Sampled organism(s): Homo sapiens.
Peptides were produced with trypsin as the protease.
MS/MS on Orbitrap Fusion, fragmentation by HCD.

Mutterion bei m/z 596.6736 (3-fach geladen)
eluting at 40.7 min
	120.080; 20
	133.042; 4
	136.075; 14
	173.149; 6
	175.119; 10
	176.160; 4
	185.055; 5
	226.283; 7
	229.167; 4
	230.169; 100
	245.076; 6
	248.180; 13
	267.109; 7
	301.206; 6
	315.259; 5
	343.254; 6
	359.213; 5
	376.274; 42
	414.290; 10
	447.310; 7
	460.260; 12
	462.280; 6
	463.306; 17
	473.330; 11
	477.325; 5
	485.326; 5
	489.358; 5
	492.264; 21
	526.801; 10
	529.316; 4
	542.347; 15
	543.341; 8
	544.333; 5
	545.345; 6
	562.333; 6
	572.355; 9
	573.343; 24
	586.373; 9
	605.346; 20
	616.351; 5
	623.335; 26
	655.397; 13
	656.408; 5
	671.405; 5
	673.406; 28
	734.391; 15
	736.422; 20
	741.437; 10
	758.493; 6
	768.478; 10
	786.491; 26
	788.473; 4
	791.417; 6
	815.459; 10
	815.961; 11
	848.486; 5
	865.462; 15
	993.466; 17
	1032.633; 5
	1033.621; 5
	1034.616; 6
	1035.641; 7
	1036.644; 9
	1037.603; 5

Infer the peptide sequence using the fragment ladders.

Precursor m/z = 596.6736, charge = 3+, neutral mass = 1786.999 Da.

y series, C-terminal residue first, counted from water plus a proton (19.018):
y1 376.274: +357.256 = K(+229.16)
y2 463.306: +87.032 = S
y3 623.335: +160.029 = C(+57.02)
y4 736.422: +113.087 = L/I
y5 865.462: +129.040 = E
Remainder from the last y ion to MH+: 922.54 = a stretch of undetermined residues

For the b series, read from the N-terminus and start from a proton (1.007):
b1 301.206: +300.199 = A with the terminal +229.16
b2 414.290: +113.084 = L/I
b3 485.326: +71.036 = A
b4 586.373: +101.047 = T
b5 673.406: +87.033 = S
b6 786.491: +113.085 = L/I

Between the cleavages of b 786.491 and y 865.462, by the precursor mass: 137.06 = H

The peptide (+229.16)-AIATSLHEIC(+57.02)SK(+229.16) is the match, with a theoretical mass of 1787.002 Da. Note that the steps do not separate L from I.

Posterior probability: 99%
Interpreted peaks:
376.27  y1
463.31  y2
623.34  y3
736.42  y4
865.46  y5
301.21  b1
414.29  b2
485.33  b3
586.37  b4
673.41  b5
786.49  b6
462.28  b7++
526.80  b8++
655.40  b5-H2O
768.48  b6-H2O
758.49  a6
133.04  imm C(cam)
230.17  tag ion